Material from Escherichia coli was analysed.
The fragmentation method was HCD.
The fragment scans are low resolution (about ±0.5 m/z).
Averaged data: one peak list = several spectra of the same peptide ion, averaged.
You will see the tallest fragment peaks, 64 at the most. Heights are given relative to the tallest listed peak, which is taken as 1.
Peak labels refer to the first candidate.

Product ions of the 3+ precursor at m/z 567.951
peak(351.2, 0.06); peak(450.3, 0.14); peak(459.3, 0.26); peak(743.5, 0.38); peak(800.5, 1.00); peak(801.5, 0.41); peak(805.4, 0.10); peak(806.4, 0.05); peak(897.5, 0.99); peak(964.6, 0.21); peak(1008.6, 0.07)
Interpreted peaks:
ion	m/z
y4	459.3
y8	743.5
y9	800.5
y10	897.5
b7	805.4
y11-H2O	1008.6
y9 13C	801.5
b7 13C	806.4
Interpretation: C[+57.0215]TAPVFEPGGGGINVAR [90%]
Mods: carbamidomethylation on C1
Share of listed intensity explained: 89%
Organism: Escherichia coli